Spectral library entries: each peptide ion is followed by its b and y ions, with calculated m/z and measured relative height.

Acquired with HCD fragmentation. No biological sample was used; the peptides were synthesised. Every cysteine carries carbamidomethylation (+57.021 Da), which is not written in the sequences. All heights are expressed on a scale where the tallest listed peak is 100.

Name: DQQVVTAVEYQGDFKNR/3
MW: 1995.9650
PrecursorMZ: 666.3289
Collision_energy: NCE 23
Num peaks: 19
244.09 39 b2
372.15 32 b3
471.22 22 b4
514.25 2 y8(2+)
564.33 3 y4
570.29 6 b5
578.77 5 y9(2+)
628.31 10 y10(2+)
663.83 16 y11(2+)
671.34 2 b6
714.35 53 y12(2+)
736.37 3 y6
763.88 100 y13(2+)
813.42 67 y14(2+)
864.43 3 y7
877.45 73 y15(2+)
1027.50 3 y8
1156.54 2 y9
1255.61 1 y10

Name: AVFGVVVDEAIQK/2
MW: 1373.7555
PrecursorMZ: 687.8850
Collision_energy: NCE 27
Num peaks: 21
147.11 9 y1
171.11 38 b2
275.17 16 y2
318.18 12 b3
375.20 58 b4
388.26 11 y3
451.25 2 y8(2+)
459.29 12 y4
474.27 44 b5
500.79 3 y9(2+)
573.34 18 b6
588.34 13 y5
602.83 23 y11(2+)
672.41 3 b7
703.36 40 y6
802.43 72 y7
901.50 100 y8
987.51 2 b10
1000.57 14 y9
1057.59 35 y10
1204.66 23 y11

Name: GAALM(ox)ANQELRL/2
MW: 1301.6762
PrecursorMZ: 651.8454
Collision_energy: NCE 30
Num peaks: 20
129.07 14 b2
132.10 2 y1
200.10 67 b3
288.20 30 y2
313.19 25 b4
401.29 23 y3
460.22 13 b5
495.76 16 y8(2+)
530.33 22 y4
531.26 4 b6
552.30 21 y9(2+)
586.30 5 b11(2+)
587.82 3 y10(2+)
645.30 3 b7
658.39 25 y5
772.43 46 y6
843.47 100 y7
990.50 72 y8
1103.59 14 y9
1174.62 4 y10

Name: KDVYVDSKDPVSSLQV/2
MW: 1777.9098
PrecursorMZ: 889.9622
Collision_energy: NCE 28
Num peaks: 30
244.13 21 b2
246.14 52 y2
343.20 39 b3
359.23 12 y3
446.26 5 y4
506.26 28 b4
525.76 2 b9(2+)
533.29 11 y5
574.29 1 b10(2+)
605.33 47 b5
623.82 8 b11(2+)
667.34 9 b12(2+)
710.85 18 b13(2+)
720.36 39 b6
729.41 34 y7
767.39 48 b14(2+)
807.39 13 b7
831.42 100 b15(2+)
844.44 7 y8
935.48 20 b8
972.54 5 y9
1050.51 39 b9
1059.57 18 y10
1174.59 17 y11
1246.63 26 b11
1273.66 13 y12
1333.66 8 b12
1420.70 4 b13
1436.73 5 y13
1533.78 5 b14

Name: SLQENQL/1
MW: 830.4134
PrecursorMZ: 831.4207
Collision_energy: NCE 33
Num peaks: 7
201.12 90 b2
260.16 32 y2
329.18 100 b3
374.20 31 y3
458.22 71 b4
572.27 31 b5
700.33 36 b6

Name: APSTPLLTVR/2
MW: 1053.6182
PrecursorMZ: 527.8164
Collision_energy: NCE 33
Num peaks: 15
169.10 20 b2
175.12 5 y1
256.13 6 b3
274.19 2 y2
349.73 18 y6(2+)
357.18 8 b4
375.24 6 y3
400.26 6 y7(2+)
488.32 10 y4
492.30 23 y9(2+)
601.40 9 y5
698.46 100 y6
799.50 17 y7
886.54 50 y8
983.59 3 y9

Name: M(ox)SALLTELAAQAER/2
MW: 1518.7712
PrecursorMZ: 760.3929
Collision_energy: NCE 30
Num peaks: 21
175.12 8 y1
235.07 73 b2
304.16 4 y2
306.11 69 b3
375.20 10 y3
419.20 41 b4
503.26 11 y4
532.28 9 b5
574.29 23 y5
633.33 3 b6
645.33 35 y6
758.42 31 y7
762.37 2 b7
875.45 2 b8
887.46 35 y8
946.49 1 b9
988.51 100 y9
1101.59 61 y10
1214.67 30 y11
1285.71 11 y12
1372.74 3 y13

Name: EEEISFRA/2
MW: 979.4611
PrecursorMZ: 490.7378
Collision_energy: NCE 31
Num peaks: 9
240.63 1 y4(2+)
246.16 7 y2
259.09 9 b2
388.14 3 b3
393.22 16 y3
480.26 100 y4
593.34 36 y5
722.38 36 y6
851.43 4 y7

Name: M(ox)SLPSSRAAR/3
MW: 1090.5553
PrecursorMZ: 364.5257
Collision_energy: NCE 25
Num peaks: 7
175.12 2 y1
235.07 4 b2
324.18 7 y6(2+)
348.16 2 b3
372.71 100 y7(2+)
429.25 16 y8(2+)
472.77 22 y9(2+)

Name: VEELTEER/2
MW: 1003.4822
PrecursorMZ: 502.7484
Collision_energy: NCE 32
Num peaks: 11
175.12 11 y1
229.12 51 b2
267.63 2 y4(2+)
304.16 19 y2
324.17 1 y5(2+)
358.16 13 b3
433.20 12 y3
534.25 40 y4
647.34 39 y5
776.38 100 y6
905.42 37 y7